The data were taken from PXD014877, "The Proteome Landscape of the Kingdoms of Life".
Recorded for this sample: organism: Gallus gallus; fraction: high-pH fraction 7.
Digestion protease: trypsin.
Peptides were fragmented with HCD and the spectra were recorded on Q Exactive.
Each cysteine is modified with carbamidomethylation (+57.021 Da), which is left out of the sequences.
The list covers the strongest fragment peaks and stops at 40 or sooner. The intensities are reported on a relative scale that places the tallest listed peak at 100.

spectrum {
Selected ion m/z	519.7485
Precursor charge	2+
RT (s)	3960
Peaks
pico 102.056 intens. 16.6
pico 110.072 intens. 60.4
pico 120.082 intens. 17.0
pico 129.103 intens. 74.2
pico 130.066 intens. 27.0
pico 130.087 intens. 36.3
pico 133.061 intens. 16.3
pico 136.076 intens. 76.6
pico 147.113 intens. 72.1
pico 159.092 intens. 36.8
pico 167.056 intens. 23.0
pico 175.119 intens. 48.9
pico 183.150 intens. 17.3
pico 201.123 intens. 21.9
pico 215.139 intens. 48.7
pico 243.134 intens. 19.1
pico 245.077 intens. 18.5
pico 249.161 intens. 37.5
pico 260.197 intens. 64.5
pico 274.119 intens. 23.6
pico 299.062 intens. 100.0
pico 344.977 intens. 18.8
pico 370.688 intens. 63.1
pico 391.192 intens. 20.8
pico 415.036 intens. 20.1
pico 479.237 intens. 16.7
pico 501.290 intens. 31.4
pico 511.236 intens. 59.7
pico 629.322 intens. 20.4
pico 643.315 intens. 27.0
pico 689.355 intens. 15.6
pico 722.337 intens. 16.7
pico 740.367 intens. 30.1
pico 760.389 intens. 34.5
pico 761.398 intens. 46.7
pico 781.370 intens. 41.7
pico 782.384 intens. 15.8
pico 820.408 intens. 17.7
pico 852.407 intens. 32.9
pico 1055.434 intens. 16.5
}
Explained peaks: y1 +R 175.119; y6 781.370; y6++ 391.192; y7 +A 852.407; prec-NH3++ 511.236; immonium E 102.056; immonium H 110.072; immonium W 159.092
What it could be: {"WAGPEHWR": "possible, 55%"}
Neutral mass: 1037.482 Da